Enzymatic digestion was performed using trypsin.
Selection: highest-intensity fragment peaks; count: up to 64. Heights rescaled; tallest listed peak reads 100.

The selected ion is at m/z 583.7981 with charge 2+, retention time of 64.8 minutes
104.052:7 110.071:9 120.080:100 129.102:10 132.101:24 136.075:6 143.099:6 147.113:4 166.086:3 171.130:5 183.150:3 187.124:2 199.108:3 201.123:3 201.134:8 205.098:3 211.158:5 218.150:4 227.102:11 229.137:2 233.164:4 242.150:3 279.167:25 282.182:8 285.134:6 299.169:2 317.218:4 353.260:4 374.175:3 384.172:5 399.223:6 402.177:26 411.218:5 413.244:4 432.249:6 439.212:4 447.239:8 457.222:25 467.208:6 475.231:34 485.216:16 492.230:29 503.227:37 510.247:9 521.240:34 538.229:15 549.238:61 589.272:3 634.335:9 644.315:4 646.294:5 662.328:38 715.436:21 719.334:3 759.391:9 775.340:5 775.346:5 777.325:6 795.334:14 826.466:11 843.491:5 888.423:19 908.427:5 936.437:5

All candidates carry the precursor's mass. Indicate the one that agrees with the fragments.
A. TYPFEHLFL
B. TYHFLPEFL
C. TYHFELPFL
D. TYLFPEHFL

Option B. Counting the matched b and y ions gives 4 for A, 7 for B, 5 for C and 3 for D.

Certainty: 99%
Peaks accounted for: y1 at 132.101; y2 at 279.167; b3 at 402.177; b4 at 549.238; b5 at 662.328; b6 at 759.391; b7 at 888.423; b3-H2O at 384.172; b5-H2O at 644.315; a5 at 634.335; internal-PE-CO at 199.108; internal-PE at 227.102; internal-HF at 285.134; imm(H) at 110.071; imm(F) at 120.080; imm(Y) at 136.075